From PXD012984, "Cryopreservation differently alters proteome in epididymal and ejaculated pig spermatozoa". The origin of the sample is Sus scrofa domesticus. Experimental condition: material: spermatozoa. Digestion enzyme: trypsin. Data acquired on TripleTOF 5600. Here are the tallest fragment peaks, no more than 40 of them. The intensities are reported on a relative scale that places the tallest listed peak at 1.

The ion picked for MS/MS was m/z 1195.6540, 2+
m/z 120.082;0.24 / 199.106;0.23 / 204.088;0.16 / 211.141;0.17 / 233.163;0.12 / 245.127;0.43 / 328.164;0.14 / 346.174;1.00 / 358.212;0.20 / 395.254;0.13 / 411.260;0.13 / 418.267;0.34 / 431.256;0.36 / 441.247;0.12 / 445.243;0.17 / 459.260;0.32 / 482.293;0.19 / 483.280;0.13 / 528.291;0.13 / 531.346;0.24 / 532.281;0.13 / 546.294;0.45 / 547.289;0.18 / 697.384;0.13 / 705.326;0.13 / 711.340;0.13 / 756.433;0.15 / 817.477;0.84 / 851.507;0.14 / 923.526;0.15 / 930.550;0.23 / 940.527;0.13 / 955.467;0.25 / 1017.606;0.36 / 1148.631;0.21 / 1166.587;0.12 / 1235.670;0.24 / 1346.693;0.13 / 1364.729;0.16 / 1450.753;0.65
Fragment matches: 418.267 -> y4; 531.346 -> y5 +I; 817.477 -> y8 +GTQ; 930.550 -> y9 +I; 1017.606 -> y10 +S; 1148.631 -> y11 +M; 1235.670 -> y12 +S; 1450.753 -> y14 +SQ; 199.106 -> b2 +TP; 346.174 -> b3 +F; 459.260 -> b4 +I; 546.294 -> b5 +S; 756.433 -> b7 +PL; 1346.693 -> y13-NH3; 328.164 -> b3-H2O; 441.247 -> b4-H2O; 528.291 -> b5-H2O; 851.507 -> b8-H2O; 245.127 -> internal PF; 358.212 -> internal PFI; 411.260 -> internal ISPL; 445.243 -> internal PFIS; 120.082 -> F immonium
Match: TPFISPLLASQSMSIGTQIGTLK
P(correct): 99%
Also possible: none
PTMs: none
Molecular formula: C107H180N26O33S
Calculated monoisotopic mass: 2389.2927 Da
Precursor mass error: +0.3 ppm
Intensity explained: 72%
Precursor neutral mass: 2389.293 Da
Order not fixed by the main ion series: T1-P2, P6-L7, L8-A9, S10-Q11, G16-Q18, G20-K23